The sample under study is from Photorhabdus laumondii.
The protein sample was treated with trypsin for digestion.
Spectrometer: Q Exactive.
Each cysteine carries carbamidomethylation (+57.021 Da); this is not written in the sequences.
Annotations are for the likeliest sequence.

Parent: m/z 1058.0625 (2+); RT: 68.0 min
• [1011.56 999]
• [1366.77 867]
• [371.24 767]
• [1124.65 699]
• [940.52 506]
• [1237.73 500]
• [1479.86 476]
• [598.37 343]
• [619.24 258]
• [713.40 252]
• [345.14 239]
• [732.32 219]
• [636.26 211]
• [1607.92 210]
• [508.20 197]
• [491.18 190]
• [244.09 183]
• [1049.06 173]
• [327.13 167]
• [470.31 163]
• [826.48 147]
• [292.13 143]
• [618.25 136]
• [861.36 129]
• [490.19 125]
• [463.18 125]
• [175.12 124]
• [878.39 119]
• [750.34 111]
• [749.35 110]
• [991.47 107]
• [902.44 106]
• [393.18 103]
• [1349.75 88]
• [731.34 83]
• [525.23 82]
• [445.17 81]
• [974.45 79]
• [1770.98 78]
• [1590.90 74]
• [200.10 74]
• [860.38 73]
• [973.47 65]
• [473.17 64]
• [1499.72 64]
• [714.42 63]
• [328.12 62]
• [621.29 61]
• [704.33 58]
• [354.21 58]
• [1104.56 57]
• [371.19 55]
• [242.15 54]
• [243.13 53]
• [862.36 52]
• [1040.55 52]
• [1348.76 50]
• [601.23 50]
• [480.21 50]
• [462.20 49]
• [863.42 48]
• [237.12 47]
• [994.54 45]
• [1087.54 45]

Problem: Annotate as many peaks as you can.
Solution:
mz,ion
175.12,y1
371.24,y3
470.31,y4
598.37,y5
713.40,y6
826.48,y7
940.52,y8
1011.56,y9
1124.65,y10
1237.73,y11
1366.77,y12
1479.86,y13
1607.92,y14
1770.98,y15
244.09,b2
345.14,b3
508.20,b4
636.26,b5
749.35,b6
878.39,b7
991.47,b8
1104.56,b9
354.21,y3-NH3
994.54,y9-NH3
1348.76,y12-H2O
1349.75,y12-NH3
1590.90,y14-NH3
327.13,b3-H2O
328.12,b3-NH3
490.19,b4-H2O
491.18,b4-NH3
618.25,b5-H2O
619.24,b5-NH3
731.34,b6-H2O
732.32,b6-NH3
860.38,b7-H2O
861.36,b7-NH3
973.47,b8-H2O
974.45,b8-NH3
1087.54,b9-NH3
480.21,a4
1049.06,parent-H2O 2+
242.15,int(QI)
243.13,int(IE)
292.13,int(YQ)
371.19,int(QIE)
393.18,int(TYQ)
862.36,b7-NH3 isotope

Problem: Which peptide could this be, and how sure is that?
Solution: QDTYQIELLANLDQVPVR 0.99

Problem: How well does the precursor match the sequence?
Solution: The mass error is +4.6 ppm, as the calculated m/z is 1058.0577.

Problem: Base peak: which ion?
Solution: The peak at m/z 1011.56 belongs to y9, i.e. the last 9 residues (ANLDQVPVR), charge 1+.

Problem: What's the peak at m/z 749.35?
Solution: The peak at m/z 749.35 is assigned to b6, which represents the first 6 residues (QDTYQI), charge 1+.